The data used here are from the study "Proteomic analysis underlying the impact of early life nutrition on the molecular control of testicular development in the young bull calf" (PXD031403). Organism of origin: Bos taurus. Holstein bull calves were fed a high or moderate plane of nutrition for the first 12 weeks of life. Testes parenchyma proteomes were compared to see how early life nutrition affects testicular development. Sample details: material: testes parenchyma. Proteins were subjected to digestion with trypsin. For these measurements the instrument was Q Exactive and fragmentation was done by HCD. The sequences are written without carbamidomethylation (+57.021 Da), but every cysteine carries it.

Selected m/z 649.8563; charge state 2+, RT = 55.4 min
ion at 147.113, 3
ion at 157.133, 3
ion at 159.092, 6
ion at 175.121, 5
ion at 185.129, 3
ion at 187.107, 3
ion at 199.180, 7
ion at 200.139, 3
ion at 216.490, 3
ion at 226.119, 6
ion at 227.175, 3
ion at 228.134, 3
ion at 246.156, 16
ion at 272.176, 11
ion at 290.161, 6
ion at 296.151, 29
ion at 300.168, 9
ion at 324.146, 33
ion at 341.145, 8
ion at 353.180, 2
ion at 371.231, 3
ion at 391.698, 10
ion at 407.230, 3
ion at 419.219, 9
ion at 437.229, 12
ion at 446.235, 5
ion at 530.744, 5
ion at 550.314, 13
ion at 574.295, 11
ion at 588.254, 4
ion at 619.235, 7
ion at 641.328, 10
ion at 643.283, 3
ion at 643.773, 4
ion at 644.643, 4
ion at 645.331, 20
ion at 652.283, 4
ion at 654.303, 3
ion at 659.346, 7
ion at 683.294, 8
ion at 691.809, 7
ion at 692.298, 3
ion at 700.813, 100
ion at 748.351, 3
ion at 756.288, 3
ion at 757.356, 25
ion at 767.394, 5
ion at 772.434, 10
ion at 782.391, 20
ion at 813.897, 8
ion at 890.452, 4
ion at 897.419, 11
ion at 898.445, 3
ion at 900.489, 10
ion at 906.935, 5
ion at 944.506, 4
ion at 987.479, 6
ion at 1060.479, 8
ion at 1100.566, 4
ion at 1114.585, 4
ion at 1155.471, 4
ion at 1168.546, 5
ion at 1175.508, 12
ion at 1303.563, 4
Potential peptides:
  LADVQIEQLNR (0.90)
Mods: none
Formula: C55H95N17O19
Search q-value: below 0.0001
Fragment ions: 157.133 (a2), 175.121 (y1), 185.129 (b2), 659.346 (y5), 772.434 (y6), 900.489 (y7), 1114.585 (y9)
Further peaks fit a co-eluting peptide: HWILPQDYDHAQAEAR/3 at m/z 650.65, with 246.156 (y2), 324.146 (b2), 437.229 (b3), 446.235 (y4), 550.314 (b4), 574.295 (y5), 645.331 (y6), 782.391 (y7), 890.452 (b7), 897.419 (y8), 1060.479 (y9), 1168.546 (b9), 1175.508 (y10), 1303.563 (y11)